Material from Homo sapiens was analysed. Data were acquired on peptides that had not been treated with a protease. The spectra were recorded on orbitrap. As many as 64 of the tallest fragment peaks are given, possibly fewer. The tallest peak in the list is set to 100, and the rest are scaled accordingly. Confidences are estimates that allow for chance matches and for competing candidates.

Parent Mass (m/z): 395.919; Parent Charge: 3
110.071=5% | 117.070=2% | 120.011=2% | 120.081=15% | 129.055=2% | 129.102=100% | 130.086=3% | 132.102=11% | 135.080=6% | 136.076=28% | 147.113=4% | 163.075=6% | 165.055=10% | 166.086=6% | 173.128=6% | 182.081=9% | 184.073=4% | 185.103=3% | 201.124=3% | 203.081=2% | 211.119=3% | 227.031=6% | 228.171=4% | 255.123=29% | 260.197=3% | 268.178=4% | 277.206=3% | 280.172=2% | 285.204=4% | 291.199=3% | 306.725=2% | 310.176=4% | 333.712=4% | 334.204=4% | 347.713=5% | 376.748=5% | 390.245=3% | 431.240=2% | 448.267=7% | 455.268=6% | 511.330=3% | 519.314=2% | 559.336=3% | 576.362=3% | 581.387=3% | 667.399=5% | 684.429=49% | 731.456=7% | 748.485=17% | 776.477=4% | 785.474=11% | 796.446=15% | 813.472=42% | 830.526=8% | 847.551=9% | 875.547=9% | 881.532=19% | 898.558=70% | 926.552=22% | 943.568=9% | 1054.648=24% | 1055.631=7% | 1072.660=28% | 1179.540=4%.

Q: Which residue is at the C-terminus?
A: L/I (leucine or isoleucine).

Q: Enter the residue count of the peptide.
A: The peptide has 9 residues.

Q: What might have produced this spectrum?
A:
1) RRKKDELKL - 99%

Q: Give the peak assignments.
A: 898.56: a7+, 684.43: b5+, 813.47: b6+, 1054.65: b8+, 926.55: b7+, 796.45: b6-NH3+, 132.10: y1+, 785.47: a6+, 455.27: b7-NH3++, 667.40: b5-NH3+, 285.20: b4++, 334.20: b5-NH3++, 333.71: b5-H2O++, 260.20: y2+, 390.25: p-NH3+++, 519.31: b8-NH3++
Likely also present: KRYKSIVKY (3+, m/z 395.58): 182.08: y1+, 310.18: y2+, 448.27: b3+, 576.36: b4+, 776.48: b6+, 875.55: b7+